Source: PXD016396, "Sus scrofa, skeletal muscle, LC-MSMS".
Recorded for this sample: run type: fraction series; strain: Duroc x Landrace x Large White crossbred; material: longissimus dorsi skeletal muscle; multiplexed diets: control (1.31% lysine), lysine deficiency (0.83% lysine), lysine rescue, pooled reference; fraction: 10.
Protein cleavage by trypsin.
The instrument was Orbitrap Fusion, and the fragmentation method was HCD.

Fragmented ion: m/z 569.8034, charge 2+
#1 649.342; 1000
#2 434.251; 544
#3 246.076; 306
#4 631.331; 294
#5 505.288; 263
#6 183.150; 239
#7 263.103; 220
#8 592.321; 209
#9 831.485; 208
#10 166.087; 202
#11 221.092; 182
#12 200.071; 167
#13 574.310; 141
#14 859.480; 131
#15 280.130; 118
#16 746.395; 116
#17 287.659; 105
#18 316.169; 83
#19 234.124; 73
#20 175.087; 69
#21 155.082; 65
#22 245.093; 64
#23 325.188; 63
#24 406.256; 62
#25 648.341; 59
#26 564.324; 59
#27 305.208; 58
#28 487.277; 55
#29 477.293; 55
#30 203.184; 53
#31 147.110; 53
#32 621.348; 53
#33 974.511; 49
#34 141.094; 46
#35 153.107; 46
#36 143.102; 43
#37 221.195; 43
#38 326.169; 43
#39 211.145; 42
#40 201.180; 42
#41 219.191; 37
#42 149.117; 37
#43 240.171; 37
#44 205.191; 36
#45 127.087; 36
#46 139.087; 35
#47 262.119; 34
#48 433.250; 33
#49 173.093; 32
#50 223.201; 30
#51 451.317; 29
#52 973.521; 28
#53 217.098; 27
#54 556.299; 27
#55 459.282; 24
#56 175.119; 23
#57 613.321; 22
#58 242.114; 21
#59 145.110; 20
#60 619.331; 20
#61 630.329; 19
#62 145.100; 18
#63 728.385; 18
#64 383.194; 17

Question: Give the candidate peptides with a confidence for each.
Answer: [iTRAQ8plex]-EASGPINF
Estimated confidence: firm

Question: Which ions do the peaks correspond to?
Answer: 127.087 is int GP-CO, 155.082 is int GP, 166.087 is y1, 183.150 is int PI-CO, 211.145 is int PI, 242.114 is int SGP, 262.119 is y2-H2O, 263.103 is y2-NH3, 280.130 is y2, 325.188 is int PIN, 406.256 is a1, 434.251 is b1, 477.293 is a2, 487.277 is b2-H2O, 505.288 is b2, 564.324 is a3, 574.310 is b3-H2O, 592.321 is b3, 621.348 is a4, 631.331 is b4-H2O, 649.342 is b4, 728.385 is b5-H2O, 746.395 is b5, 831.485 is a6, 859.480 is b6, 973.521 is b7